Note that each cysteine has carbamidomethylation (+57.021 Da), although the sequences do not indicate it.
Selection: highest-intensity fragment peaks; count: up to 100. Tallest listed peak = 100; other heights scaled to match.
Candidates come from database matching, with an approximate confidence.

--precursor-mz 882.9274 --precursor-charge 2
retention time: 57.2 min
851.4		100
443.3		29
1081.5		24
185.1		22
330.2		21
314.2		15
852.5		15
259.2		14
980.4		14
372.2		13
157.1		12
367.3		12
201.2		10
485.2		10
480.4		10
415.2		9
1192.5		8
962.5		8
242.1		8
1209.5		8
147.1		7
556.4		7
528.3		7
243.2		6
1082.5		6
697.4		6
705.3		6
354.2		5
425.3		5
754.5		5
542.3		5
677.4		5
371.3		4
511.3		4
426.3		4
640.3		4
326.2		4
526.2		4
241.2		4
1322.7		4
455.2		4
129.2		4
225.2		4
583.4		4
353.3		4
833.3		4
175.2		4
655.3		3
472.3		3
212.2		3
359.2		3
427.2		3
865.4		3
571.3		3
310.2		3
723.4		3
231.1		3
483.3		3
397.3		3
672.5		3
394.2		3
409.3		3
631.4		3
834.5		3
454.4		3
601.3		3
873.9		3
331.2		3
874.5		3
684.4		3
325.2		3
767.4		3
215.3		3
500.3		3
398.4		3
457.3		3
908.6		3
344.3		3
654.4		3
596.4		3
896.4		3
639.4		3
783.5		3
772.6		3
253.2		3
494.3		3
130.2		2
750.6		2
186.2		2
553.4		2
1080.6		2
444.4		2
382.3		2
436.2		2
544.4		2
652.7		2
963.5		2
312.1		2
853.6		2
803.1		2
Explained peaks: y1 at 147.1 | y2 at 310.2 | y3 at 367.3 | y4 at 480.4 | y5 at 640.3 | y6 at 697.4 | y7 at 754.5 | y8 at 851.4 | y9 at 980.4 | y10 at 1081.5 | y11 at 1209.5 | y12 at 1322.7 | b2 at 185.1 | b3 at 314.2 | b4 at 443.3 | b5 at 556.4 | b6 at 684.4 | y1-H2O at 129.2 | y9-H2O at 962.5 | y11-NH3 at 1192.5 | b7-H2O at 767.4 | b8-H2O at 896.4 | a2 at 157.1 | a4 at 415.2 | a5 at 528.3 | b4 iso1 at 444.4 | y8 iso1 at 852.5 | y10 iso1 at 1082.5
Match: IAEELQTEPGGCIGYK
Confidence: high, 99%
Also possible: none close
Calculated monoisotopic mass: 1763.8400 Da
Matched intensity: 55%
Bonds covered: 14 of 15
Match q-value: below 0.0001
Precursor neutral mass: 1763.840 Da

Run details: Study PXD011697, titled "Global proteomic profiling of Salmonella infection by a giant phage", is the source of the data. Organism of origin: Salmonella phage SPN3US. Conditions of this sample: material: cells; medium: M9CA medium with glucose. Proteins were digested with trypsin. Data were collected on Orbitrap Fusion Lumos. Fragment m/z values are accurate only to about 0.5.